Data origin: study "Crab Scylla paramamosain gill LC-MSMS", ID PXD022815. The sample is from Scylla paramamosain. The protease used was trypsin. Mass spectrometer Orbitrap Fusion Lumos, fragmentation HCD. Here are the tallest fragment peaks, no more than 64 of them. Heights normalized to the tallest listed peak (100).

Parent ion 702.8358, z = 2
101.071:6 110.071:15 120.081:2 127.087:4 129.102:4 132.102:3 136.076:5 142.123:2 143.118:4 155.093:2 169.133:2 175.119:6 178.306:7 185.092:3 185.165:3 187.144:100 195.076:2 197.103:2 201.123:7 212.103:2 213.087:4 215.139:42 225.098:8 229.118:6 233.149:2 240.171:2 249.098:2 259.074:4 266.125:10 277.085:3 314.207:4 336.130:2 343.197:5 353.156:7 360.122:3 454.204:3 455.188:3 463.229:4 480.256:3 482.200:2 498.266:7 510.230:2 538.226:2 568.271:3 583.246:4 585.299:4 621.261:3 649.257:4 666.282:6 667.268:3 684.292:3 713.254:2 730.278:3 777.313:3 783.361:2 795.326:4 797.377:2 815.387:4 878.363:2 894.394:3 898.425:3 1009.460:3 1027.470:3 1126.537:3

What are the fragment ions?
- 101.071: Q immonium
- 110.071: H immonium
- 132.102: y1
- 187.144: a2
- 197.103: int. SH-28
- 201.123: int. VE-28
- 215.139: b2
- 225.098: int. SH
- 229.118: int. VE
- 233.149: y2
- 259.074: int. EM(ox)-18
- 266.125: int. HQ
- 277.085: int. EM(ox)
- 314.207: b3
- 343.197: y3-18
- 353.156: int. SHQ
- 454.204: int. SHQT
- 455.188: int. TESH
- 480.256: y4-18
- 482.200: int. ESHQ
- 498.266: y4
- 568.271: y5-17
- 585.299: y5
- 797.377: y7-18
- 815.387: y7
- 898.425: y8-64
- 1027.470: y9-64
- 1126.537: y10-64

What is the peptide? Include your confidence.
{"TLVEM(ox)TESHQTL": "99%"}